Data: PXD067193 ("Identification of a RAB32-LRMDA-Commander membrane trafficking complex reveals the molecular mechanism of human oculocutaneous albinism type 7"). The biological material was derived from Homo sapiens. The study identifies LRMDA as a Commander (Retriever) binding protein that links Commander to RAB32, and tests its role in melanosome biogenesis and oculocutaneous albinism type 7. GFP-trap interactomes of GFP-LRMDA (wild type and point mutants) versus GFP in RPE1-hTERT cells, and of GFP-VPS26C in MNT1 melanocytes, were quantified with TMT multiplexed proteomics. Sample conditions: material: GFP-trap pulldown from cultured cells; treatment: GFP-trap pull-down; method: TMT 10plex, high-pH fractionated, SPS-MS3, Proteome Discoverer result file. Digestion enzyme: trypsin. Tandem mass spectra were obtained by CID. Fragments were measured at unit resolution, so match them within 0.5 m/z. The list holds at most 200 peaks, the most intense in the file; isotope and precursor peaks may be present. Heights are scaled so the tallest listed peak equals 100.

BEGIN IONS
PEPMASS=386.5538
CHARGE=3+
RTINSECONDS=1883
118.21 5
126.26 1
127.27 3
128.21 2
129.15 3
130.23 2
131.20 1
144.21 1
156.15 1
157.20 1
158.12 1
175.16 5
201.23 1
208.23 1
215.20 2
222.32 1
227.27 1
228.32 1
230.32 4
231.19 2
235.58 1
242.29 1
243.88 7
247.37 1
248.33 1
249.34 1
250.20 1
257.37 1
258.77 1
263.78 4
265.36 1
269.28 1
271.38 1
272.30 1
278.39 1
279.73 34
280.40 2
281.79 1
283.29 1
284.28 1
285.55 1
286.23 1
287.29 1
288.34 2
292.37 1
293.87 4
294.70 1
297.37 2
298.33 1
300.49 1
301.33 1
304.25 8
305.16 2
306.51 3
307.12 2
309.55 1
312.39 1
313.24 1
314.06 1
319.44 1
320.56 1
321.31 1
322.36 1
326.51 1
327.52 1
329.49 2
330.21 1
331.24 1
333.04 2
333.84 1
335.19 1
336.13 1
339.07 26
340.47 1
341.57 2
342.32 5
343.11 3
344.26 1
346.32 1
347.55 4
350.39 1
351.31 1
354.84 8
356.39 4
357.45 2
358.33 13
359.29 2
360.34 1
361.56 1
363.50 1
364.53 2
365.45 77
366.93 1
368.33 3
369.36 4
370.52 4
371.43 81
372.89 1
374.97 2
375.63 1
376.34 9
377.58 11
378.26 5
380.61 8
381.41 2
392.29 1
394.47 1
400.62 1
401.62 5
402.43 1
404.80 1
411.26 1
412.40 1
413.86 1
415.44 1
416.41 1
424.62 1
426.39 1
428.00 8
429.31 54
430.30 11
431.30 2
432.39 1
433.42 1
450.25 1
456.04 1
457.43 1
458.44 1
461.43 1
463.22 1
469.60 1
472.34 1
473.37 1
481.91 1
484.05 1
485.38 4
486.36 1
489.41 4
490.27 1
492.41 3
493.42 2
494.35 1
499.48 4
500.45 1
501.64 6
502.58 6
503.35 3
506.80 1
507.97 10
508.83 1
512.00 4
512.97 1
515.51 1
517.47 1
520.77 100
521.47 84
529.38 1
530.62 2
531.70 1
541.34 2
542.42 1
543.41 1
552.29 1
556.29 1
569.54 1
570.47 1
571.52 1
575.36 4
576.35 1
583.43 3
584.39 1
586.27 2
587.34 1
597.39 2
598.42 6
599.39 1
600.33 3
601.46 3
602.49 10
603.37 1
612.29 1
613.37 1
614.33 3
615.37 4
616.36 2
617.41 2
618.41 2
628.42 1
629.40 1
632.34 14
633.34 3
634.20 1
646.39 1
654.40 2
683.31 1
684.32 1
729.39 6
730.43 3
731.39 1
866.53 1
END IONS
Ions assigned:
- 175.16: y1 +R
- 304.25: y2 +E
- 632.34: y5 +QLS
- 729.39: y6 +P
- 365.45: y6 2+
- 429.31: b2 or y7 2+
- 633.34: y5 M+1
- 730.43: y6 M+1
Best hit: (+229.16)-AQPQLSER, good, 90%
Monoisotopic mass: 1156.6403 Da; Explained intensity: 20%; Bond coverage: 4 of 7; From protein: F-box/WD repeat-containing protein 5 (FBXW5, Q969U6); Residues whose order the peaks leave open: A1-Q2, Q4-S6